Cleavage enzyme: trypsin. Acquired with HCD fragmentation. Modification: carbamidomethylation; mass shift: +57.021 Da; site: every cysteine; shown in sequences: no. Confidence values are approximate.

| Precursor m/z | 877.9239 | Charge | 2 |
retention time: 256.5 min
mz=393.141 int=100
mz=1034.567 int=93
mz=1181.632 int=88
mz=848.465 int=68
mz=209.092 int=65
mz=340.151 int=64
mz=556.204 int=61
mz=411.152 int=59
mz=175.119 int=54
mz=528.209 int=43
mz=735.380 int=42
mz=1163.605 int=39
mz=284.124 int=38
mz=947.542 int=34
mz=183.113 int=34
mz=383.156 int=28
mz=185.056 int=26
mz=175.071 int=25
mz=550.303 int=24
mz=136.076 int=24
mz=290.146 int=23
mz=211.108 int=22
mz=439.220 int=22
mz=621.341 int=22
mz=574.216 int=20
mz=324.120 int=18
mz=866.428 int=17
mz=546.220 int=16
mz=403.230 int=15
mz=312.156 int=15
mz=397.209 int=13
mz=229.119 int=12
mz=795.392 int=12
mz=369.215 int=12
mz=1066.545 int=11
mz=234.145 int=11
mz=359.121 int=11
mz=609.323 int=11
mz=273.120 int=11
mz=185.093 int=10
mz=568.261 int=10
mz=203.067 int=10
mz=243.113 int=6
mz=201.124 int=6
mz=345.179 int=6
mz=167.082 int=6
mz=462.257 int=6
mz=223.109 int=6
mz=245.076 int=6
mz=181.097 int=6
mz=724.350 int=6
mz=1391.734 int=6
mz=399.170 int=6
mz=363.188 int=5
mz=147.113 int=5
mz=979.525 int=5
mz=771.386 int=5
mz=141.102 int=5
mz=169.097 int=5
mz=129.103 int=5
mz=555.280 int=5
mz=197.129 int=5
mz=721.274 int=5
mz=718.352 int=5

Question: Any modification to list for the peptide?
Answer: Affirmative: cyclisation to pyroglutamate on the N-terminus.

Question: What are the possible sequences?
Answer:
- [-17.0265]-QPDSYFSVLNAFIDR (0.99)

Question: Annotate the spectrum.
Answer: 393.141 is b4-H2O | 1034.567 is y9 | 1181.632 is y10 | 848.465 is y7 | 209.092 is b2 | 556.204 is b5-H2O | 411.152 is b4 | 175.119 is y1 | 735.380 is y6 | 947.542 is y8 | 383.156 is a4 | 185.056 is internal DS-H2O | 175.071 is internal DS-CO | 550.303 is y4 | 136.076 is imm(Y) | 290.146 is y2 | 621.341 is y5 | 574.216 is b5 | 324.120 is b3 | 546.220 is a5 | 403.230 is y3 | 229.119 is internal ID | 273.120 is y2-NH3 | 203.067 is internal DS | 201.124 is internal ID-CO | 181.097 is a2 | 718.352 is y6-NH3

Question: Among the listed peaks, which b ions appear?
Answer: b2, b3, b4 and b5.

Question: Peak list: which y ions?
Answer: y1, y2, y3, y4, y5, y6, y7, y8, y9 and y10.